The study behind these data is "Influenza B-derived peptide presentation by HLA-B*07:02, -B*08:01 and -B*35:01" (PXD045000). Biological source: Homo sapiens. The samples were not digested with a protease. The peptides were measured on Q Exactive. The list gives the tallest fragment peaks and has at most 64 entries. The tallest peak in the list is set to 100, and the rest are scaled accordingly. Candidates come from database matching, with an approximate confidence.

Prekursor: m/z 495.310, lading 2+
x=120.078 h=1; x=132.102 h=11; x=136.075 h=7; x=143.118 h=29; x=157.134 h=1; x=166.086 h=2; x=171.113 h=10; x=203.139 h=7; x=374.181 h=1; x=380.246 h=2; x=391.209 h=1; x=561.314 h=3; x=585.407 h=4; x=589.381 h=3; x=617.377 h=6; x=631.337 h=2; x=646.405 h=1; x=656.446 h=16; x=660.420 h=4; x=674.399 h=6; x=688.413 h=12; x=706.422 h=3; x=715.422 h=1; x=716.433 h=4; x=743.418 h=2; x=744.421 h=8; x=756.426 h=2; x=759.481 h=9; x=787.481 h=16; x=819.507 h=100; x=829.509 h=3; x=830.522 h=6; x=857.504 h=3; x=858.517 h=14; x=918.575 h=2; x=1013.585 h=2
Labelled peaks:
mz,ion
132.10,y1
136.08,Y immonium
143.12,a2
171.11,b2
203.14,y2
391.21,int YAR
561.31,b5
585.41,y5
646.41,a6
656.45,y6
674.40,b6
759.48,a7
787.48,b7
819.51,y7
830.52,a8
858.52,b8
918.58,y8
Match: AVYARLLAL - 99%
Modifications: none
Elemental formula: C47H80N12O11
Calculated monoisotopic mass: 988.6070 Da
Backbone bonds with an ion: 8 of 8
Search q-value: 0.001
Protein: Progestin and adipoQ receptor family member 4 (PAQR4, Q8N4S7)
Taxon: Homo sapiens
Stretches of unproven order: none